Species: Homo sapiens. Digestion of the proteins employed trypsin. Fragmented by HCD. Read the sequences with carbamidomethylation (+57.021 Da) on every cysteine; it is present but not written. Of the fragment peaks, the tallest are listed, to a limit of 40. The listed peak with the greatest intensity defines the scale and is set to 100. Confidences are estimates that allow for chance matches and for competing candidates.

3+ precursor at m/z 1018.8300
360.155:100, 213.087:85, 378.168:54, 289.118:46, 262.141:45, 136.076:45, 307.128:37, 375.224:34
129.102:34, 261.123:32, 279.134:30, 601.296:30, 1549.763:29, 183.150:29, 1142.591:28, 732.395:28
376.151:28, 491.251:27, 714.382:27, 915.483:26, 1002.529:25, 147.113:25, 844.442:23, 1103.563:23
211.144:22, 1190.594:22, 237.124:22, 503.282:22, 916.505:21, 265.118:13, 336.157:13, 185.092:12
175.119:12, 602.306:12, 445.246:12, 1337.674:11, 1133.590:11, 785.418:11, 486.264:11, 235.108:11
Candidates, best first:
1. [Acetyl]-TYALQLANTNPLYPDFSTSANNIQIDK 0.90
Precursor mass error: -9.8 ppm; Precursor neutral mass: 3053.468 Da; Stretches of unproven order: T1-Y2, Q5-L6, A7-Y13, P14-D15, N21-I23
Ion assignments:
360.155:100 <b3-H2O>, 213.087:85 <PD internal>, 378.168:54 <b3>, 289.118:46 <b2-H2O>, 262.141:45 <y2>, 136.076:45 <Imm-Y>, 307.128:37 <b2>, 375.224:34 <y3>
129.102:34 <y1-H2O>, 261.123:32 <YP internal>, 279.134:30 <a2>, 601.296:30 <b5-H2O>, 1549.763:29 <y14>, 183.150:29 <PL-CO internal>, 1142.591:28 <unassigned>, 732.395:28 <b6>
376.151:28 <YPD internal>, 491.251:27 <b4>, 714.382:27 <b6-H2O>, 915.483:26 <y8>, 1002.529:25 <y9>, 147.113:25 <y1>, 844.442:23 <y7>, 1103.563:23 <y10>
211.144:22 <PL internal>, 1190.594:22 <y11>, 237.124:22 <unassigned>, 503.282:22 <y4>, 916.505:21 <unassigned>, 265.118:13 <unassigned>, 336.157:13 <FST internal>, 185.092:12 <PD-CO internal>
175.119:12 <unassigned>, 602.306:12 <unassigned>, 445.246:12 <unassigned>, 1337.674:11 <y12>, 1133.590:11 <unassigned>, 785.418:11 <b7-H2O>, 486.264:11 <y4-NH3>, 235.108:11 <YA internal>